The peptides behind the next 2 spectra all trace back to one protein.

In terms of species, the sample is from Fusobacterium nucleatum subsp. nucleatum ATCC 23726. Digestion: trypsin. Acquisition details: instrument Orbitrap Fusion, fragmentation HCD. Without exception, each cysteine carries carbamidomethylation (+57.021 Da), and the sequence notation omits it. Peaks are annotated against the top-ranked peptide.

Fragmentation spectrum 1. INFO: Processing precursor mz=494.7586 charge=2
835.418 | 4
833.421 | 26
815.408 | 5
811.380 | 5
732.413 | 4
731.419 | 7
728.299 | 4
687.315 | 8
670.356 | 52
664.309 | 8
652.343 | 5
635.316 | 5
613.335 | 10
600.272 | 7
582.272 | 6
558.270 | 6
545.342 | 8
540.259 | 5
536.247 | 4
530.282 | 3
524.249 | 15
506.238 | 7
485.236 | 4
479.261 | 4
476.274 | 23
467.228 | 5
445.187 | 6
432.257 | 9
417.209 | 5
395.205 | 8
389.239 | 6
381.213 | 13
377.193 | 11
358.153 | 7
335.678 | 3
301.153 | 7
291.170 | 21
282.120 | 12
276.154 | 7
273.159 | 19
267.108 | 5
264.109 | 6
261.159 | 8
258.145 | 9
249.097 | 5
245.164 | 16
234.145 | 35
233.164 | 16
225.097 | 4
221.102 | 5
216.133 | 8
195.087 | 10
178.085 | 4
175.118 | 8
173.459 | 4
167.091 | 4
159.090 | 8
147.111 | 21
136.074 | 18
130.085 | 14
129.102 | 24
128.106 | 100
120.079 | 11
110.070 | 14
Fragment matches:
128.106 a1+
670.356 y6+
833.421 y7+
129.102 y1-H2O+
476.274 y4+
147.111 y1+
291.170 a2+
136.074 immonium Y
130.085 y1-NH3+
110.070 immonium H
282.120 internal GHS
613.335 y5+
195.087 internal GH
258.145 y2-H2O+
395.205 internal GHSL
301.153 b2-H2O+
276.154 y2+
600.272 b5+
389.239 y3+
264.109 internal GHS-H2O
582.272 b5-H2O+
417.209 y7++
652.343 y6-H2O+
815.408 y7-H2O+
225.097 internal HS
167.091 internal GH-CO
335.678 y6++
Likeliest peptide: [Acetyl]-LYGHSLEK (85%)

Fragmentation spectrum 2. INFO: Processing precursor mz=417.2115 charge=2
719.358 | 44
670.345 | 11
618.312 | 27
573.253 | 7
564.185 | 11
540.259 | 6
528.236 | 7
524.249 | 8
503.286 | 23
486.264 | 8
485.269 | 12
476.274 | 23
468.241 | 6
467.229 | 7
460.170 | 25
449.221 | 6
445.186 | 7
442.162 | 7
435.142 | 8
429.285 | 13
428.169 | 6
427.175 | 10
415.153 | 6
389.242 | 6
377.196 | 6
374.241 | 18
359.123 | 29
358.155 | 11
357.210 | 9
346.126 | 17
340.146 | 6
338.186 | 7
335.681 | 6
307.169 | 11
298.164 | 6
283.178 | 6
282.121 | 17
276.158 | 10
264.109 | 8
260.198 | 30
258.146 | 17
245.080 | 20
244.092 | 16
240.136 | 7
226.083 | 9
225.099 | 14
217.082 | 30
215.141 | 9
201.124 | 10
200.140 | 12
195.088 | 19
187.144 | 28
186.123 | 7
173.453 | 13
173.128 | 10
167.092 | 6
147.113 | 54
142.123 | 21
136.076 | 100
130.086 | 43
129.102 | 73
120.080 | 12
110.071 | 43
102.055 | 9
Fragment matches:
136.076 immonium Y
129.102 y1-H2O+
147.113 y1+
110.071 immonium H
130.086 y1-NH3+
476.274 y4+
282.121 internal GHS
258.146 y2-H2O+
358.155 b3+
307.169 y5++
670.345 y6+
276.158 y2+
427.175 b4-H2O+
102.055 immonium E
264.109 internal GHS-H2O
445.186 b4+
467.229 internal HSLE
338.186 internal HSL
335.681 y6++
298.164 y5-H2O++
540.259 b5-H2O+
340.146 b3-H2O+
389.242 y3+
Likeliest peptide: YGHSLEK (99%)

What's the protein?
FAD dependent oxidoreductase (fixC, D5REM2).

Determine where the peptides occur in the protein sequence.
LYGHSLEK (50-57), YGHSLEK (51-57).

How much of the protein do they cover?
The sequence coverage is 8 of 431 residues, equal to 2%.